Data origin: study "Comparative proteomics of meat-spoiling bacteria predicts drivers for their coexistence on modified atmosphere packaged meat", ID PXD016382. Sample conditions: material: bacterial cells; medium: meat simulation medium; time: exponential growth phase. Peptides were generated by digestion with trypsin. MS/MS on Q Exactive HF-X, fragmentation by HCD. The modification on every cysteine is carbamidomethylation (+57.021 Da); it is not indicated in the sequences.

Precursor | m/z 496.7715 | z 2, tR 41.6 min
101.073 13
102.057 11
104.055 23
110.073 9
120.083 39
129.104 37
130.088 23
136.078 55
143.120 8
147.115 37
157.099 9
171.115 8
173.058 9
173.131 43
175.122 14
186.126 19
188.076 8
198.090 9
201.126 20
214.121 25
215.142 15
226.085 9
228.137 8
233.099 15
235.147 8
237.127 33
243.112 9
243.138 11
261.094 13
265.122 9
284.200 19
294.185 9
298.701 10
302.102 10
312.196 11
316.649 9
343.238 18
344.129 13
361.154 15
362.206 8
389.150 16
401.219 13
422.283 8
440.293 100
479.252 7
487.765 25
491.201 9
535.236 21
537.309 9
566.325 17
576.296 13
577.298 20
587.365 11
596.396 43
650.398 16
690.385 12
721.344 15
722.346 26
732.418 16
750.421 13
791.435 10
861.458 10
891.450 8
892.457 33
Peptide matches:
1) QNYFPPVK (prob. 0.99)
Modifications: none; Monoisotopic mass: 991.5127 Da; Precursor mass error: +15.8 ppm; Matched intensity: 39%; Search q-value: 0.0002; Protein's organism: Carnobacterium maltaromaticum; Order taken from the database: Q1-N2, P6-V7
Fragment matches: 440.293 y4, 136.078 Y immonium, 120.083 F immonium, 147.115 y1, 129.104 y1-H2O, 487.765 parent-H2O^2+, 130.088 y1-NH3, 535.236 b4-H2O, 343.238 y3, 389.150 b3-NH3, 101.073 a1, 750.421 y6, 587.365 y5, 226.085 b2-NH3, 294.185 y5^2+, 243.112 b2, 422.283 y4-H2O